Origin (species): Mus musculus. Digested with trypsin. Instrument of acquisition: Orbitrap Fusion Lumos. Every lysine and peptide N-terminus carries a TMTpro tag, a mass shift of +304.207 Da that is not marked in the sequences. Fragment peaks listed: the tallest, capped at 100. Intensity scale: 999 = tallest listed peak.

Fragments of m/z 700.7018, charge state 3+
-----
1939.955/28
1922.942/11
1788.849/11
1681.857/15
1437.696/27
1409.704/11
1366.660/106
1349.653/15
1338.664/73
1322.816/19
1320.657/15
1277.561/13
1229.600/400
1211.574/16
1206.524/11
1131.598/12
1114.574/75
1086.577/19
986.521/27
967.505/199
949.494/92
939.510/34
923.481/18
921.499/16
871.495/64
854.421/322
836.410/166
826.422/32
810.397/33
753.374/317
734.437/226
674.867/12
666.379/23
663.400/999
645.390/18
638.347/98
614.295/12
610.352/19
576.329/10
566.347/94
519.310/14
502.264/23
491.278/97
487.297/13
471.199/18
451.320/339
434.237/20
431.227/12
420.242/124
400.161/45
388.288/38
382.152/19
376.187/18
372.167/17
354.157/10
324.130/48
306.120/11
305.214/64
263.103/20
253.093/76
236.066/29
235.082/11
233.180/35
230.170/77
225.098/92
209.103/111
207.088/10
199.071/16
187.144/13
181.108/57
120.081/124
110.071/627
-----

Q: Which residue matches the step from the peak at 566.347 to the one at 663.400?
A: Gap: 97.053 | Match: proline (P) | Residue mass: 97.053

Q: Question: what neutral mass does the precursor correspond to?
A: Neutral mass = 3 × (m/z − 1.00728) = 2099.084 Da.

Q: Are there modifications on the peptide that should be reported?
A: Negative.

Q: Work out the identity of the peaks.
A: {"451.32": "y1 +K", "566.35": "y2 +D", "663.40": "y3 +P", "734.44": "y4 +A", "871.50": "y5 +H", "986.52": "y6 +D", "420.24": "b1 +D", "491.28": "b2 +A", "638.35": "b3 +F", "753.37": "b4 +D", "854.42": "b5 +T", "967.51": "b6 +L", "1114.57": "b7 +F", "1229.60": "b8 +D", "1366.66": "b9 +H", "1437.70": "b10 +A", "645.39": "y3-H2O", "836.41": "b5-H2O", "949.49": "b6-H2O", "610.35": "a3", "826.42": "a5", "939.51": "a6", "1086.58": "a7", "1338.66": "a9", "1409.70": "a10", "181.11": "internal HA-CO", "209.10": "internal HA", "225.10": "internal DH-CO", "253.09": "internal DH", "263.10": "internal FD", "324.13": "internal DHA", "376.19": "internal LFD", "400.16": "internal FDH", "471.20": "internal FDHA", "110.07": "imm. H", "120.08": "imm. F", "305.21": "cleaved tag"}

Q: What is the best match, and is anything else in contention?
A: DAFDTLFDHAPDK
ID confidence: very high
Other candidates: none

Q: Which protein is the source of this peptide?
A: Alpha-parvin (Parva, Q9EPC1), residues 248 to 260 (other genes whose proteins hold it: 1).

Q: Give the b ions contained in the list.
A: b1, b2, b3, b4, b5, b6, b7, b8, b9 and b10.

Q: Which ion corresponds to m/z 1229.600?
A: The m/z 1229.600 peak is b8, meaning the first 8 residues (DAFDTLFD), charge 1+.

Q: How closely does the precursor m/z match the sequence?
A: The mass error is +0.7 ppm, as the calculated m/z is 700.7013.